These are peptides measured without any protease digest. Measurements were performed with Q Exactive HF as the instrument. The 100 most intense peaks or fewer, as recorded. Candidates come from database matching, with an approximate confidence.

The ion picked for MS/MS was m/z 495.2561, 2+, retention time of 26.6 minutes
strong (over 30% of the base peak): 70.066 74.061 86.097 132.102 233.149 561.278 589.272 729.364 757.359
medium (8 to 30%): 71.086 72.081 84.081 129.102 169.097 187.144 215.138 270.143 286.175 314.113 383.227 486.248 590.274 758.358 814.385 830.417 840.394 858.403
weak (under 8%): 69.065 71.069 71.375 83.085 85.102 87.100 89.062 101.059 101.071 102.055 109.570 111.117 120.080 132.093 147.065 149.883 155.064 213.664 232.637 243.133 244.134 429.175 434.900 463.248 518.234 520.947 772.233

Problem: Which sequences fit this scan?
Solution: [Gln->pyro-Glu]-QRYSAPATL - very high

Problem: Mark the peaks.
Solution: y1 = 132.102, y2 = 233.149, b4 = 518.234, b5 = 589.272, b7 = 757.359, b8 = 858.403, y2-H2O = 215.138, y3-H2O = 286.175, y4-H2O = 383.227, b8-H2O = 840.394, a5 = 561.278, a7 = 729.364, a8 = 830.417, prec-H2O^2+ = 486.248, internal-AP = 169.097, internal-PAT = 270.143, P immonium = 70.066, T immonium = 74.061, L/I immonium = 86.097, Q immonium = 101.071, P immonium M+1 = 71.069, L/I immonium M+1 = 87.100, b5 M+1 = 590.274, b7 M+1 = 758.358

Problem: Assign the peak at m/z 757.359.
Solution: The identity of the m/z 757.359 peak is b7: the first 7 residues (QRYSAPA), charge 1+.

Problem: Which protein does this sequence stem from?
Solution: PDZ and LIM domain protein 2 (PDLIM2, Q96JY6), residues 340 to 348.

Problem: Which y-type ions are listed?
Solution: y1 and y2.